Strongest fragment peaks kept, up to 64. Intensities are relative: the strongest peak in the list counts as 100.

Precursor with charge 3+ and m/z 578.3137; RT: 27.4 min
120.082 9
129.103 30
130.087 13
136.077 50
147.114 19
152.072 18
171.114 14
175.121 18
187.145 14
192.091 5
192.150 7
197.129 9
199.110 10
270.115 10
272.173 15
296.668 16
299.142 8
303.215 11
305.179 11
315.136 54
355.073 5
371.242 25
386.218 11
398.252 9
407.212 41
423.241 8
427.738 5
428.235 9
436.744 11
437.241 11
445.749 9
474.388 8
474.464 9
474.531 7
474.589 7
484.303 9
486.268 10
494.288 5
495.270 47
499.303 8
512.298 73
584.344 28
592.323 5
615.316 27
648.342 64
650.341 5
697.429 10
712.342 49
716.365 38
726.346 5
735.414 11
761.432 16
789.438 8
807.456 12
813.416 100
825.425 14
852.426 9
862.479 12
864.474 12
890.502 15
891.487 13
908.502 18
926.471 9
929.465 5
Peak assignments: 147.11: y1 +K | 712.34: y6 | 825.43: y7 +I | 926.47: y8 +T | 398.25: b3 +QLR | 512.30: b4 +N | 305.18: b5++ +P | 807.46: b7 +PT | 908.50: b8 +T | 129.10: y1-H2O | 130.09: y1-NH3 | 648.34: y6-CH4SO | 761.43: y7-CH4SO | 862.48: y8-CH4SO | 494.29: b4-H2O | 495.27: b4-NH3 | 592.32: b5-NH3 | 296.67: b5-NH3++ | 789.44: b7-H2O | 445.75: b8-H2O++ | 484.30: a4
Proposed sequence: QLRNPPTTIGM[+15.9949]M[+15.9949]TLK
Estimated confidence: firm
Modifications: oxidation on M11 and oxidation on M12 | Elemental formula: C73H129N21O23S2 | Precursor mass error: +10.4 ppm | Matched intensity: 39% | Bonds covered: 7 of 14 | Protein: Telomeric repeat-binding factor 2 (TERF2, Q15554) | Protein's organism: Homo sapiens | Order taken from the database: Q1-R3, P6-T7, G10-L14

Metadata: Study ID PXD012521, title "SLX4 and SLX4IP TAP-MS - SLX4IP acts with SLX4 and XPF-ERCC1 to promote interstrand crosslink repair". Sample species: Homo sapiens. Experimental condition: strain: HEK293T; material: cells; treatment: untreated; extract: tandem affinity purification (streptavidin and S-protein beads). Protease for the digest: trypsin. Fragmentation by HCD; spectra measured on Q Exactive.